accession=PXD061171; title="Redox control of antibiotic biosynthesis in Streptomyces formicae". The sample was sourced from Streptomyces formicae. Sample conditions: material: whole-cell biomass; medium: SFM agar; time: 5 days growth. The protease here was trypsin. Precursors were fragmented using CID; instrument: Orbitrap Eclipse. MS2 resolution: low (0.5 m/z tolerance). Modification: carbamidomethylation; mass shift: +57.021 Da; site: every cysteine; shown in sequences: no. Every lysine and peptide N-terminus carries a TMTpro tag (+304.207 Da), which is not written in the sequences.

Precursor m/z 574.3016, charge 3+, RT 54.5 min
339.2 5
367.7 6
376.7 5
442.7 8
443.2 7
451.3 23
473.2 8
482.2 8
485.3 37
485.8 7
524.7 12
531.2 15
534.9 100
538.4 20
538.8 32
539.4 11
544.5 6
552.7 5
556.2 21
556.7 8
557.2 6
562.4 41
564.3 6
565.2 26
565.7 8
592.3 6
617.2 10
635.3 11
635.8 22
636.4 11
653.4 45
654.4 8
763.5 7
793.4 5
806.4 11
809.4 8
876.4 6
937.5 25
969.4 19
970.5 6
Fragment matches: 451.3 [y1]; 538.4 [y2]; 653.4 [y3]; 376.7 [y4++]; 806.4 [b5]; 969.4 [b6]; 485.3 [b6++]; 534.9 [b7++]; 592.3 [b8++]; 635.8 [b9++]; 564.3 [y7-H2O++]; 654.4 [y3 isotope]; 970.5 [b6 isotope]
Match: AEADDYVDSK (0.99)
Theoretical neutral mass: 1719.8812 Da
Precursor mass error: +1.0 ppm
Intensity explained: 49%
Observed mass: 1719.883 Da
Order not fixed by the main ion series: A1-D5